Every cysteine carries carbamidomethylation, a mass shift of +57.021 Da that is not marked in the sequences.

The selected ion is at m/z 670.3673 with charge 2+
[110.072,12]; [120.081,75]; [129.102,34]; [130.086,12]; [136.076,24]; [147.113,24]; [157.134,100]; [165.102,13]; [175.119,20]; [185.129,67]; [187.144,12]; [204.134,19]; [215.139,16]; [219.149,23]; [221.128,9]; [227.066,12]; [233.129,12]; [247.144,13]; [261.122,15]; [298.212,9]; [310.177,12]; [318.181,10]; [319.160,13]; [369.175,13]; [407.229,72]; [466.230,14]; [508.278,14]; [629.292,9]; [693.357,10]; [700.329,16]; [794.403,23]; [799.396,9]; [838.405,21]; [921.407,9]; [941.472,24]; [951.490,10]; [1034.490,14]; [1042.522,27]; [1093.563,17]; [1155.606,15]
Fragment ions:
- 147.113: y1
- 310.177: y2
- 407.229: y3
- 508.278: y4
- 693.357: y6
- 794.403: y7
- 941.472: y8
- 1042.522: y9
- 1155.606: y10
- 185.129: b2
- 298.212: b3
- 129.102: y1-H2O
- 130.086: y1-NH3
- 157.134: a2
- 187.144: int LT-CO
- 215.139: int LT
- 233.129: int PY-CO
- 261.122: int PY
- 120.081: imm. F
- 136.076: imm. Y
First choice: AILTFTNATPYK (0.99)
Calculated mass: 1338.7184 Da
Matched intensity: 68%
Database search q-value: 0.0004
Precursor neutral mass: 1338.720 Da
Order not shown by the fragments: A1-I2, N7-A8

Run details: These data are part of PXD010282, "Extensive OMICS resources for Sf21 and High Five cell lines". Species in the dataset: Spodoptera frugiperda and Trichoplusia ni. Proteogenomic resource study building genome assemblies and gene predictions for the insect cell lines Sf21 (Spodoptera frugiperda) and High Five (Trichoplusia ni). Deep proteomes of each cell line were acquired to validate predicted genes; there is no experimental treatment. Experimental condition: strain: Sf21; material: cells; extract: tryptic peptides, high pH reversed-phase prefractionated; method: MaxQuant Andromeda peak list, HCD FTMS. Proteolytic enzyme: trypsin. Fragment peaks have been charge-reduced to 1+ wherever their charge could be determined.